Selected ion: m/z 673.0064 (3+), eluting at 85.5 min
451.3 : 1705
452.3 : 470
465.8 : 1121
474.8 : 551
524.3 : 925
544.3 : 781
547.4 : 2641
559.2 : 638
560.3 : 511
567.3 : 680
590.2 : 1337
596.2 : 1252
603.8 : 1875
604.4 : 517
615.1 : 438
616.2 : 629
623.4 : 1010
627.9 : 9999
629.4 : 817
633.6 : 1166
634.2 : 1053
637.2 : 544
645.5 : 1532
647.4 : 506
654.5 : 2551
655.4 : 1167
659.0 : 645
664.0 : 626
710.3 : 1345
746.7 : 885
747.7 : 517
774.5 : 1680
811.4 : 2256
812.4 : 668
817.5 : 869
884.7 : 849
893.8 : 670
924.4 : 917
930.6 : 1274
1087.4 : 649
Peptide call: (tmtpro)-VNEIGIYLTDC(cam)MER
Reliability: fairly confident, 90%
Modifications: a TMTpro tag on the N-terminus and carbamidomethylation on C11 | Chemical formula: C80[13C]7H142N20[15N]2O28S2 | Calculated mass: 2015.9981 Da | Backbone bonds with an ion: 6 of 13 | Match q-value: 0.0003 | Protein: Ectonucleoside triphosphate diphosphohydrolase 1 (ENTPD1, P49961) | Protein positions: 98-111 | Protein's organism: Homo sapiens | Precursor neutral mass: 2015.997 Da
Identified fragments:
451.3 : 1705 [none]
452.3 : 470 [none]
465.8 : 1121 [b6++]
474.8 : 551 [none]
524.3 : 925 [none]
544.3 : 781 [y8++]
547.4 : 2641 [b7++]
559.2 : 638 [none]
560.3 : 511 [none]
567.3 : 680 [none]
590.2 : 1337 [none]
596.2 : 1252 [none]
603.8 : 1875 [b8++]
604.4 : 517 [none]
615.1 : 438 [none]
616.2 : 629 [none]
623.4 : 1010 [none]
627.9 : 9999 [none]
629.4 : 817 [b3-H2O+ or y10++]
633.6 : 1166 [none]
634.2 : 1053 [none]
637.2 : 544 [none]
645.5 : 1532 [b9-H2O++]
647.4 : 506 [b3+]
654.5 : 2551 [b9++]
655.4 : 1167 [none]
659.0 : 645 [none]
664.0 : 626 [none]
710.3 : 1345 [y5+]
746.7 : 885 [none]
747.7 : 517 [none]
774.5 : 1680 [none]
811.4 : 2256 [y6+]
812.4 : 668 [y6+ isotope]
817.5 : 869 [b5+]
884.7 : 849 [none]
893.8 : 670 [none]
924.4 : 917 [y7+]
930.6 : 1274 [b6+]
1087.4 : 649 [y8+]

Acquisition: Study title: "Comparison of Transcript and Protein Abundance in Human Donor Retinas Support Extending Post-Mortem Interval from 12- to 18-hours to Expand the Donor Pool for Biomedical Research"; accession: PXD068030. Species: Homo sapiens. Experimental condition: material: retina (macular punch inferior to fovea); mixed in multiplex: post-mortem interval 12 h and 18 h, 7 donors; fraction: high pH fraction 26% acetonitrile. The digestion used trypsin. For these measurements the instrument was Orbitrap Eclipse and fragmentation was done by CID. Fragments were measured at unit resolution, so match them within 0.5 m/z.